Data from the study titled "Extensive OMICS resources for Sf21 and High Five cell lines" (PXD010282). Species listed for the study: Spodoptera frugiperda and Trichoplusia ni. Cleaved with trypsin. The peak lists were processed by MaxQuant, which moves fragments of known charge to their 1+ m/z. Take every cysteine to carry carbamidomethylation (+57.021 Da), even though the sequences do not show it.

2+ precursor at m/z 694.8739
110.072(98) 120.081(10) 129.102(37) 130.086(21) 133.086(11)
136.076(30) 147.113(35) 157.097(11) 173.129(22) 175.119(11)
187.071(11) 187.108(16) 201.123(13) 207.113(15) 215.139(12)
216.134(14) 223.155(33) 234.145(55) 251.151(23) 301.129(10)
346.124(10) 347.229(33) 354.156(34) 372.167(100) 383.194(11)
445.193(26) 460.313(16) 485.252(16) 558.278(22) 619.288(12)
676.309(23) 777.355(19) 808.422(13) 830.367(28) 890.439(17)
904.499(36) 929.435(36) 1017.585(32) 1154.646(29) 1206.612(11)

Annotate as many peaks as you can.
{"110.072": "imm H", "129.102": "y1-H2O", "130.086": "y1-NH3", "136.076": "imm Y", "147.113": "y1", "173.129": "internal LS-CO", "201.123": "internal LS", "207.113": "a2", "215.139": "internal IT", "216.134": "y2-H2O", "223.155": "internal HI-CO", "234.145": "y2", "251.151": "internal HI", "301.129": "internal YH", "346.124": "internal TDE", "347.229": "y3", "354.156": "b3-H2O", "372.167": "b3", "445.193": "internal TDEV", "460.313": "y4", "485.252": "b4", "830.367": "b7", "904.499": "y8", "929.435": "b8", "1017.585": "y9", "1154.646": "y10"}

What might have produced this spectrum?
{"AYHITDEVILSK": 0.99}

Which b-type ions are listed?
b3, b4, b7 and b8.

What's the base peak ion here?
That's b3 at m/z 372.167, in other words the first 3 residues (AYH), charge 1+.